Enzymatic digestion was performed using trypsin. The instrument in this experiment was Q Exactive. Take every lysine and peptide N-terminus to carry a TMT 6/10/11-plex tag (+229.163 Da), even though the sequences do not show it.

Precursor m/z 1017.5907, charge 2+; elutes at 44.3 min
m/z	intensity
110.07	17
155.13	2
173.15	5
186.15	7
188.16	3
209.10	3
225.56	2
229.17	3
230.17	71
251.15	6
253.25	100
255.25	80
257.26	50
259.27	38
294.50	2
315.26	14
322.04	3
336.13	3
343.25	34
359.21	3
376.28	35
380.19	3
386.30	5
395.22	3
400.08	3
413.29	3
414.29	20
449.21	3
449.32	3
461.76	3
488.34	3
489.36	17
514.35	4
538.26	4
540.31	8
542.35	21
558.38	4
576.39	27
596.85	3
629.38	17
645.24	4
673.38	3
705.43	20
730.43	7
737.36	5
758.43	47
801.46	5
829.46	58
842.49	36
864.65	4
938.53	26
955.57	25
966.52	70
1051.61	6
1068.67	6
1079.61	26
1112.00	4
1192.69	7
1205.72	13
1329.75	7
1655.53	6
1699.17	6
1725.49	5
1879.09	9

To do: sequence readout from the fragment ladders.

A precursor at m/z 1017.5907 with charge 2+ means a neutral mass of 2033.167 Da.

y ladder, starting at 19.018 for water plus a proton, read from the C-terminus:
y1 376.28: +357.26 = K(+229.16)
y2 489.36: +113.08 = L/I
y3 576.39: +87.03 = S
y4 705.43: +129.04 = E
y5 842.49: +137.06 = H
y6 955.57: +113.08 = L/I
y7 1068.67: +113.10 = L/I
y8 1205.72: +137.05 = H
From the end of the y ladder to the whole peptide (MH+): 828.45 = an unresolved gap

b series read N-terminus first; origin at a proton (1.007):
b1 343.25: +342.24 = L/I with the terminal +229.16
b2 414.29: +71.04 = A
b3 542.35: +128.06 = Q
b4 629.38: +87.03 = S
b5 758.43: +129.05 = E
b6 829.46: +71.03 = A
b7 966.52: +137.06 = H
b8 1079.61: +113.09 = L/I
b9 1192.69: +113.08 = L/I
b10 1329.75: +137.06 = H

The spectrum is assigned to LAQSEAHIIHESLK, calculated mass 2033.168 Da. The ladders do not distinguish L from I.

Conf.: 99%
Explained peaks:
ion	m/z
y1	376.28
y2	489.36
y3	576.39
y4	705.43
y5	842.49
y6	955.57
y7	1068.67
y8	1205.72
b1	343.25
b2	414.29
b3	542.35
b4	629.38
b5	758.43
b6	829.46
b7	966.52
b8	1079.61
b8++	540.31
b9	1192.69
b9++	596.85
b10	1329.75
y3-H2O	558.38
a1	315.26
a2	386.30
a3	514.35
a5	730.43
a7	938.53
a8	1051.61
int AH	209.10
int HI	251.15
int IHE	380.19
imm H	110.07
cleaved tag	230.17